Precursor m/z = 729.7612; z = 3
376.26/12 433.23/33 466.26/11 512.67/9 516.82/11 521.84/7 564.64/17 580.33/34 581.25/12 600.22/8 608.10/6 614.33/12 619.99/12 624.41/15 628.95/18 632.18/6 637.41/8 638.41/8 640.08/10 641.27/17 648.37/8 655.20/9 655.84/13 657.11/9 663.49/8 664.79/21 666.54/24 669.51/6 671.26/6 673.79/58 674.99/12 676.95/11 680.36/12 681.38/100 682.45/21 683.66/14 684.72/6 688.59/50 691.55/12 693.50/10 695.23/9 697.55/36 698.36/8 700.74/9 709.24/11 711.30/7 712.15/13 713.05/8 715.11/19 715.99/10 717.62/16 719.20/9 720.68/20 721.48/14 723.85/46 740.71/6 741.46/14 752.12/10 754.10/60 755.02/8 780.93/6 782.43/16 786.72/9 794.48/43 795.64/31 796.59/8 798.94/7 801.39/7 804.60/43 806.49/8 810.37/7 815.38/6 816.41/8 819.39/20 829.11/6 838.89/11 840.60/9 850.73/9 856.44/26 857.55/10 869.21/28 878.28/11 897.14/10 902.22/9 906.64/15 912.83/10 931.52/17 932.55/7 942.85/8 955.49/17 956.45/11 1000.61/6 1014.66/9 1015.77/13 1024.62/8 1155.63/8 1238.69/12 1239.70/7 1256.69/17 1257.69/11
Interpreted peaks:
- y1, 376.26
- y2, 433.23
- y3, 580.33
- y4, 681.38
- y5, 794.48
- y6, 931.52
- y6^2, 466.26
- y7^2, 516.82
- y10^2, 666.54
- b5, 741.46
- b6, 856.44
- b7, 955.49
- b8^2, 521.84
- b9, 1155.63
- b10, 1256.69
- b10^2, 628.95
- b11^2, 697.55
- b12^2, 754.10
- b13^2, 804.60
- b15^2, 906.64
- y13-18^2, 829.11
- b10-18, 1238.69
- b10-18^2, 619.99
- b11-18^2, 688.59
- y3 isotope, 581.25
- y4 isotope, 682.45
- b6 isotope, 857.55
- y6 isotope, 932.55
- b7 isotope, 956.45
- b10-18 isotope, 1239.70
- b10 isotope, 1257.69
Putative peptide: [+229.1629]-GLILDDVSLTHLTFGK[+229.1629], probability 99%
Modified residues: a TMT 6/10/11-plex tag on the N-terminus and a TMT 6/10/11-plex tag on K16; Theoretical neutral mass: 2186.2717 Da; Intensity explained: 46%; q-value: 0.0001; Cleavage: one end was not made by the enzyme; Stretches of unproven order: G1-D5

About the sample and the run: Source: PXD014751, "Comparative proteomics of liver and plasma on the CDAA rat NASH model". organism=Rattus norvegicus. Proteins were subjected to digestion with trypsin. For these measurements the instrument was Orbitrap Fusion Lumos and fragmentation was done by CID. Fragments were measured at unit resolution, so match them within 0.5 m/z.